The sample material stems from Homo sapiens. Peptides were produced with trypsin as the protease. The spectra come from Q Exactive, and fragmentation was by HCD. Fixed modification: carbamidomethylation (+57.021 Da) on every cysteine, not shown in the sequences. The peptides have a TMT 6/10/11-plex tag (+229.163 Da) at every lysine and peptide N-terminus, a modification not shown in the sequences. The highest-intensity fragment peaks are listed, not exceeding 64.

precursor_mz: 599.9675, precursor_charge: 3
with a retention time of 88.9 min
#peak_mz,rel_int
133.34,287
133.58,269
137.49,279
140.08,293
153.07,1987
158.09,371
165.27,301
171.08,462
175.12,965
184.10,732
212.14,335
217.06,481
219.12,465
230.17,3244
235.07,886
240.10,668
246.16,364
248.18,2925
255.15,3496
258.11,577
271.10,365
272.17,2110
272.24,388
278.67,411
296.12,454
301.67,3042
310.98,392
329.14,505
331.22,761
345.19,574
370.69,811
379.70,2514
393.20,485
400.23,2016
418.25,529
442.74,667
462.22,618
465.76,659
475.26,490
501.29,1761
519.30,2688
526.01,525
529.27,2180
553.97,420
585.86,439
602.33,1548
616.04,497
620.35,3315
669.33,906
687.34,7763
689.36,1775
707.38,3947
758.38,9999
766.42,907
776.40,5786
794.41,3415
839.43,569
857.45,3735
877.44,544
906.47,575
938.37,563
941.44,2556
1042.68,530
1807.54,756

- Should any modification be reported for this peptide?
  Yes. To be listed: oxidation on M7.

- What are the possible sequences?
  1. TSTTSSM(ox)VASAEQPR [99%]

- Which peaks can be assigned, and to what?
  158.09 y1-NH3 | 175.12 y1 | 217.06 int(SM(ox)-H2O) | 230.17 cleaved tag | 235.07 int(SM(ox)) | 240.10 int(EQ-H2O) | 255.15 y2-NH3 | 258.11 int(EQ) | 272.17 y2 | 329.14 int(AEQ) | 331.22 b1 | 379.70 y7^2+ | 400.23 y3 | 418.25 b2 | 501.29 b3-H2O | 519.30 b3 | 529.27 y4 | 602.33 b4-H2O | 620.35 b4 | 669.33 y6-H2O | 687.34 y6 | 689.36 b5-H2O | 707.38 b5 | 758.38 y7 | 766.42 a6 | 776.40 b6-H2O | 794.41 b6 | 839.43 y8-H2O | 857.45 y8 | 941.44 b7

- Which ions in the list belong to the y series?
  y1, y2, y3, y4, y6, y7 and y8.